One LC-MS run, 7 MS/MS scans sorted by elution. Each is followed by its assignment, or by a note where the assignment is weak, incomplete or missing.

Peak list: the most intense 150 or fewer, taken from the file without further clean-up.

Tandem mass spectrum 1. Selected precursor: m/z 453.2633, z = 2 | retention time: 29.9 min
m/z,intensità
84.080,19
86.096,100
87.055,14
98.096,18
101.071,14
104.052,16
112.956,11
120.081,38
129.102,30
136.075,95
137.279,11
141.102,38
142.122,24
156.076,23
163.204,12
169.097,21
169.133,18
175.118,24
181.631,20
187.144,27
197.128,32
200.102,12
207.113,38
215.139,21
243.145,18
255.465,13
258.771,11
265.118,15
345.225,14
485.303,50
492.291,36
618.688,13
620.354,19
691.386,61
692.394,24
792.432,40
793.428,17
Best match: LTAQFVAR, probability 95%
Precursor error: -1.1 ppm
Matched intensity: 46%
Order not shown by the fragments: V6-A7
Assignments:
Imm-L/I 86.096
Imm-Q 101.071
Imm-F 120.081
y1 175.118
a2 187.144
b2-H2O 197.128
internal AQ 200.102
b2 215.139
y3 345.225
y4 492.291
y5 620.354
y6 691.386
y6 13C 692.394
y7 792.432

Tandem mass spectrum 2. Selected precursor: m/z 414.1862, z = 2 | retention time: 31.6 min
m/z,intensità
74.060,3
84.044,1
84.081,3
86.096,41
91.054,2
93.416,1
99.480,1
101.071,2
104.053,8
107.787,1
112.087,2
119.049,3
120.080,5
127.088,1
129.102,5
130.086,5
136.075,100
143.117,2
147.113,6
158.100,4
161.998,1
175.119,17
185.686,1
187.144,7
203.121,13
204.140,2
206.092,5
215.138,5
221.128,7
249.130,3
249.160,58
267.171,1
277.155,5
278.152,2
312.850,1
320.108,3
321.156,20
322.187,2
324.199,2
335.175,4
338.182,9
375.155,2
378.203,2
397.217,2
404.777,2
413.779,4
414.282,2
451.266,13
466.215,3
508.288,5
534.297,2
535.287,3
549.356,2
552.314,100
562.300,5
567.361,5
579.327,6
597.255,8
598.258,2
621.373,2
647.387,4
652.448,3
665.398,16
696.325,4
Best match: MVMMGMK, probability 90%
Precursor error: +0.6 ppm
Matched intensity: 11%
Order not shown by the fragments: none
Assignments:
Imm-K-NH3 84.081
Imm-M 104.053
y1-H2O 129.102
y1-NH3 130.086
y1 147.113
a2 203.121
y2 278.152
y3 335.175
y4 466.215
y5 597.255
y5 13C 598.258
y6 696.325

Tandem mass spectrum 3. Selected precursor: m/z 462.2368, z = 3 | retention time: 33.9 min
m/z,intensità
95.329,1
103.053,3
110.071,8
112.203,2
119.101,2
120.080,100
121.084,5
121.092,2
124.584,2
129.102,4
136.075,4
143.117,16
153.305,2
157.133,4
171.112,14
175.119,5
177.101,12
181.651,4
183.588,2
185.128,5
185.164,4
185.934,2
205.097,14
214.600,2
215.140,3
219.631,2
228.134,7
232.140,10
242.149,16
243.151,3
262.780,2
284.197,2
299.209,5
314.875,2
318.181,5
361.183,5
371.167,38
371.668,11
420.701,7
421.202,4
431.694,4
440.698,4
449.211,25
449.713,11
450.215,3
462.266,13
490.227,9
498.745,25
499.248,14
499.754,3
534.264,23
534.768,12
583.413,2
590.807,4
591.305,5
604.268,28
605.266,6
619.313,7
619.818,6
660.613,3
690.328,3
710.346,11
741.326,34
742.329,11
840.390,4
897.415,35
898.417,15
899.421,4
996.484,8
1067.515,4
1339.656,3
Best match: FGLAVGVHNEEGR, probability 99%
Precursor error: -0.7 ppm
Matched intensity: 87%
Order not shown by the fragments: none
Assignments:
Imm-H 110.071
Imm-F 120.080
Imm-F 13C 121.084
internal GL-CO 143.117
internal LA-CO 157.133
internal GL 171.112
y1 175.119
a2 177.101
internal LA 185.128
b2 205.097
internal AVG 228.134
y2 232.140
internal GLA 242.149
internal GLA 13C 243.151
internal LAV 284.197
b3 318.181
y3 361.183
y6²⁺ 371.167
y6²⁺ 13C 371.668
y7²⁺ 420.701
y7²⁺ 13C 421.202
y8-NH3²⁺ 440.698
y8²⁺ 449.211
y8²⁺ 13C 449.713
y8²⁺ 13C2 450.215
y4 490.227
y9²⁺ 498.745
y9²⁺ 13C 499.248
y9²⁺ 13C2 499.754
y10²⁺ 534.264
y10²⁺ 13C 534.768
y11²⁺ 590.807
y11²⁺ 13C 591.305
y5 604.268
y5 13C 605.266
y12²⁺ 619.313
y12²⁺ 13C 619.818
y6 741.326
y6 13C 742.329
y7 840.390
y8 897.415
y8 13C 898.417
y8 13C2 899.421
y9 996.484
y10 1067.515

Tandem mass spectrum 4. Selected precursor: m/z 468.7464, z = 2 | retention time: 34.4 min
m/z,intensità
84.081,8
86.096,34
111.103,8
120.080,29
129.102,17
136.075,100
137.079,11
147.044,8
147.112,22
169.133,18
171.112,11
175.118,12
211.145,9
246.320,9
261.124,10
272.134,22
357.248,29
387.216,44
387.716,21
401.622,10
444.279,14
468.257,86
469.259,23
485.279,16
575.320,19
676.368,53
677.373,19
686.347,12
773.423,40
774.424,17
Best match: YPTMSPLK, probability 99%
Precursor error: -0.4 ppm
Matched intensity: 64%
Order not shown by the fragments: P6-L7
Assignments:
Imm-K-NH3 84.081
Imm-L/I 86.096
y1-H2O 129.102
Imm-Y 136.075
Imm-Y 13C 137.079
y1 147.112
internal PL 211.145
b2 261.124
y3 357.248
y7²⁺ 387.216
y7²⁺ 13C 387.716
y4 444.279
y5 575.320
y6 676.368
y6 13C 677.373
y7 773.423
y7 13C 774.424

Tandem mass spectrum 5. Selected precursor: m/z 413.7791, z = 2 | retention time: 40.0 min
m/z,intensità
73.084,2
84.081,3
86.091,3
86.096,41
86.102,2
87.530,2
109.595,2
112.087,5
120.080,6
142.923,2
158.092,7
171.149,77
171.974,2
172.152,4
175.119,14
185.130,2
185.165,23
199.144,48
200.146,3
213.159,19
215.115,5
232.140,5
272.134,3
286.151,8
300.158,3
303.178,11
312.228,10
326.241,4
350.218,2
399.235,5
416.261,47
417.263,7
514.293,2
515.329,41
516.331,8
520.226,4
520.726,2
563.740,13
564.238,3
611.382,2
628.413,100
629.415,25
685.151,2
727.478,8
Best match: VVILNLR, probability 45%; alternatively VVLLNIR, probability 45%
Assignments for the leading candidate:
Imm-L/I 86.096
Imm-R-NH3 112.087
y1-NH3 158.092
a2 171.149
a2 13C 172.152
y1 175.119
internal VI-CO 185.165
b2 199.144
b2 13C 200.146
internal VI 213.159
b3 312.228
internal VIL 326.241
y4 515.329
y4 13C 516.331
y5-NH3 611.382
y5 628.413
y5 13C 629.415
y6 727.478

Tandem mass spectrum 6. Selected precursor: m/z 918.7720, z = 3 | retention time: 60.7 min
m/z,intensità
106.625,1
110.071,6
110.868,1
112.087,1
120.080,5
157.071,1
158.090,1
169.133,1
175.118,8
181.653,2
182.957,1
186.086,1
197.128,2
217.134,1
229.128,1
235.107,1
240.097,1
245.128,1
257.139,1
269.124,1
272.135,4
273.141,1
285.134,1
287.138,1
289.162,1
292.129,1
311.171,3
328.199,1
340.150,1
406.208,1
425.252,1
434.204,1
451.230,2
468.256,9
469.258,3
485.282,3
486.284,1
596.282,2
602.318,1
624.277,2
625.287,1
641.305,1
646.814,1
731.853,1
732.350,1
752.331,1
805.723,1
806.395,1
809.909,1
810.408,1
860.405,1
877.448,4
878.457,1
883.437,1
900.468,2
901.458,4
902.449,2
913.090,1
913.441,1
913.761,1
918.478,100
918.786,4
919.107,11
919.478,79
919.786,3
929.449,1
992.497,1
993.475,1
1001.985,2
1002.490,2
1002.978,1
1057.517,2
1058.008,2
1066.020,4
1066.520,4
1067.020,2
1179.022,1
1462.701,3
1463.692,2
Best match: [Gln->pyro-Glu]-QLDFHQQQQRPPFEDQFGQLER, probability 90%
Precursor error: -0.2 ppm
Matched intensity: 23%
Order not shown by the fragments: Q1-D3, F4-H5, P11-E14, Q16-F17, G18-E21
Assignments:
Imm-H 110.071
Imm-R-NH3 112.087
Imm-F 120.080
y1-NH3 158.090
y1 175.118
internal GQ 186.086
a2 197.128
internal PF-CO 217.134
internal PF 245.128
internal FH-CO 257.139
internal FH 285.134
y2-NH3 287.138
b3 340.150
a5 596.282
y5 602.318
b5 624.277
b5 13C 625.287
b10²⁺ 646.814
y12²⁺ 731.853
y12²⁺ 13C 732.350
b6 752.331
y19³⁺ 805.723
y13²⁺ 809.909
y13²⁺ 13C 810.408
y7 877.448
y7 13C 878.457
prec-NH3³⁺ 913.090
y15-NH3²⁺ 929.449
y8 992.497
y16-NH3²⁺ 993.475
y16²⁺ 1001.985
y16²⁺ 13C 1002.490
y17-NH3²⁺ 1057.517
y17²⁺ 1066.020
y17²⁺ 13C 1066.520
y17²⁺ 13C2 1067.020
y12 1462.701
y12 13C 1463.692

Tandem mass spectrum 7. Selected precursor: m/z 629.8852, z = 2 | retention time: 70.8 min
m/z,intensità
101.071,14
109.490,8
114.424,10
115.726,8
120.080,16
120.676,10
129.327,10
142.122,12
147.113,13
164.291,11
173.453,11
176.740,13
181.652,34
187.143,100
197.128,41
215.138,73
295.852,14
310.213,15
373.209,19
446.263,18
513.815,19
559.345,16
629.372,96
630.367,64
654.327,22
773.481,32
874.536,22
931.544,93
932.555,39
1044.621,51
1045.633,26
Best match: ITIGTTLLDAIK, probability 99%
Precursor error: +1.1 ppm
Matched intensity: 62%
Order not shown by the fragments: I1-T2, T6-L7, D9-I11
Assignments:
y1 147.113
a2 187.143
b2-H2O 197.128
b2 215.138
b3-H2O 310.213
internal TIGT 373.209
y4 446.263
y10-H2O²⁺ 513.815
y5 559.345
y7 773.481
y8 874.536
y9 931.544
y9 13C 932.555
y10 1044.621
y10 13C 1045.633

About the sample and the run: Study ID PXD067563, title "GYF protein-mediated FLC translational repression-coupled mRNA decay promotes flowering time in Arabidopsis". Sample source (organism): Arabidopsis thaliana. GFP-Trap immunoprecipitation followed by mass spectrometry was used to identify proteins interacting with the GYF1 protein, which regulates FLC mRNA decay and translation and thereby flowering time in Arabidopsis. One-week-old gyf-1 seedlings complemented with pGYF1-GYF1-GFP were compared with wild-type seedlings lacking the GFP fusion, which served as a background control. Experimental condition: material: seedlings; time: 1 week old; genotype: gyf-1 complemented with pGYF1-GYF1-GFP; treatment: GFP-Trap pull-down; extract: GFP-Trap immunoprecipitate, on-bead digest. enzyme=trypsin. Acquisition details: instrument Orbitrap Eclipse, fragmentation HCD.